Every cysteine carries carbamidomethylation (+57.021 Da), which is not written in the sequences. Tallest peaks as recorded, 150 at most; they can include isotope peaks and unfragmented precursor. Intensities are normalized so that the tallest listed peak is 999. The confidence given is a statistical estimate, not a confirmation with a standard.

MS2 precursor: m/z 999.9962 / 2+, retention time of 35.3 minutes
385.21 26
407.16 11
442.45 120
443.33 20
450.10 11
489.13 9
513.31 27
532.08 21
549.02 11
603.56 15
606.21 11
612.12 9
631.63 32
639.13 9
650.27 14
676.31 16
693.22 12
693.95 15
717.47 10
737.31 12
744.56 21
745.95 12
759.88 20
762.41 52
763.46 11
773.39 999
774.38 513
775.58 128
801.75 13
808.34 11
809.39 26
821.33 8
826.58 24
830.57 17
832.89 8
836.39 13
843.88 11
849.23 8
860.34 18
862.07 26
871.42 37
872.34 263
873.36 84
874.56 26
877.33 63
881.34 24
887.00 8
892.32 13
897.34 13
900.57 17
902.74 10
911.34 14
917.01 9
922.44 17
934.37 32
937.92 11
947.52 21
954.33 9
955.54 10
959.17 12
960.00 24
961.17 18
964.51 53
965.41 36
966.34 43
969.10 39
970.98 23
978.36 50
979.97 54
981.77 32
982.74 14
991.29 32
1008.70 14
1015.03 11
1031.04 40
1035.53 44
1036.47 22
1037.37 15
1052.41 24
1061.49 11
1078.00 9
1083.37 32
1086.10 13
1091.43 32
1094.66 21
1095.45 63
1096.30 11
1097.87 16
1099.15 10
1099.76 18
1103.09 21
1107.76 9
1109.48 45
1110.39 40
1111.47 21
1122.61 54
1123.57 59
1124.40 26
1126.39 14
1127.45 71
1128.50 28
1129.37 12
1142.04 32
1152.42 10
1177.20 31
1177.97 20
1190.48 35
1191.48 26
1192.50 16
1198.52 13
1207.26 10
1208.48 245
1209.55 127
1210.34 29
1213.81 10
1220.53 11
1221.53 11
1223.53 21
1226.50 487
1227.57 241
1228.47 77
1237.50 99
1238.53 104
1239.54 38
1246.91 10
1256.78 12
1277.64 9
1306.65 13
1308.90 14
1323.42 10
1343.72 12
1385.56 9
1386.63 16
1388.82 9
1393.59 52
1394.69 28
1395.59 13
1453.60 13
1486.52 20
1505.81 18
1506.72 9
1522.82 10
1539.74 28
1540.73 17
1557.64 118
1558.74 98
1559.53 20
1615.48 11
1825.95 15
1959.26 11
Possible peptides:
- LSFEEGVDSYVPYAGPLR (0.99)
Modified residues: none
Formula: C92H135N21O29
Calculated monoisotopic mass: 1997.9735 Da
Precursor error: +2.2 ppm
Intensity explained: 63%
Cleavages seen: 10 of 17
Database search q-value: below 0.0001
Interpreted peaks:
385.21,y3
442.45,y4
443.33,y4 13C
513.31,y5
762.41,b7
763.46,b7 13C
773.39,y7
774.38,y7 13C
826.58,y15 2+
872.34,y8
873.36,y8 13C
877.33,b8
964.51,b9
965.41,b9 13C
1035.53,y9
1036.47,y9 13C
1109.48,b10-H2O
1110.39,b10-H2O 13C
1122.61,y10
1127.45,b10
1128.50,b10 13C
1208.48,b11-H2O
1209.55,b11-H2O 13C
1226.50,b11
1227.57,b11 13C
1237.50,y11
1393.59,y13
1394.69,y13 13C
1486.52,b13
1539.74,b14-H2O
1540.73,b14-H2O 13C
1557.64,b14
1558.74,b14 13C

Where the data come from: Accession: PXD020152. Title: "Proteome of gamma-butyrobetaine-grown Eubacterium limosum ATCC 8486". Material from Eubacterium limosum was analysed. Conditions of this sample: strain: ATCC 8486; genome: CP019962.1; material: cells; treatment: gamma-butyrobetaine as growth substrate; dose: 50 mM; medium: defined anaerobic low salt medium. The peptides come from proteins digested with trypsin. Spectra from Orbitrap Fusion. Fragment m/z values are accurate only to about 0.5.